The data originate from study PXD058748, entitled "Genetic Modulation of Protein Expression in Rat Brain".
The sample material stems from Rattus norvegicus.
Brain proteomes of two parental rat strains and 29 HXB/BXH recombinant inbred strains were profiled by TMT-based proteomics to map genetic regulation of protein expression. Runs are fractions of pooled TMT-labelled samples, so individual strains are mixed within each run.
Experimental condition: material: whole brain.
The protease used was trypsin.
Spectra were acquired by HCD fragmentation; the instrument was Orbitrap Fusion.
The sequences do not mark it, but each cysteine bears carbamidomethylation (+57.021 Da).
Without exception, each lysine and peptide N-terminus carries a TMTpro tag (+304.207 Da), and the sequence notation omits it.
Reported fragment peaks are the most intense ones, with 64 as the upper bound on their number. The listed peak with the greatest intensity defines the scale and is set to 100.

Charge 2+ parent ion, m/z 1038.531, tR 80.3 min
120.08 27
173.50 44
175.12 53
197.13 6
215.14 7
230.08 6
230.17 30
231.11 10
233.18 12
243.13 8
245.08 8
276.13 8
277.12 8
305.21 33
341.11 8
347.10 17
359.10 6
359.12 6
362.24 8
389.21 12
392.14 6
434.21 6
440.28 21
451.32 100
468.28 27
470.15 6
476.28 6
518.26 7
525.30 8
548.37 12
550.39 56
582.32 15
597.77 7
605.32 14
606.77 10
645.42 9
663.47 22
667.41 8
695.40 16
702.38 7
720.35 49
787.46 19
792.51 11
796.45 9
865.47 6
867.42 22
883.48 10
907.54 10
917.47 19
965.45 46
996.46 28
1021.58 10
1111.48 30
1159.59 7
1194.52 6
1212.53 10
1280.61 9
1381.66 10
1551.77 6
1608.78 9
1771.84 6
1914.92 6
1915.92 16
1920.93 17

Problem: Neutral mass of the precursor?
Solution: Neutral mass: 2075.047 Da; formula: (m/z − 1.00728) × 2.

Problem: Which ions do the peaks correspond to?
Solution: y1 at 175.12, intact tag at 305.21, F immonium at 120.08, b1 at 468.28, a1 at 440.28, y8 at 917.47, b4 at 695.40, b3 at 582.32, y3 at 389.21, b6 at 883.48, y12 at 1381.66, y15 at 1608.78, b5 at 796.45, y11 at 1280.61, a4 at 667.41, b2 at 525.30, y6 at 702.38, y4 at 518.26, b8 at 1159.59, y14 at 1551.77, b6-H2O at 865.47

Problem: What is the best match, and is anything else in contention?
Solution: YGGITSFENTAIEVDR
Probability: 99%
Competing matches: n/a

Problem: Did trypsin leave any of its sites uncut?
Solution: It has none.

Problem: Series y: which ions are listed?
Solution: y1, y3, y4, y6, y8, y11, y12, y14 and y15.

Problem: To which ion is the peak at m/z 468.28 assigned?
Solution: m/z 468.28 is identified as b1, representing the first residue (Y), charge 1+.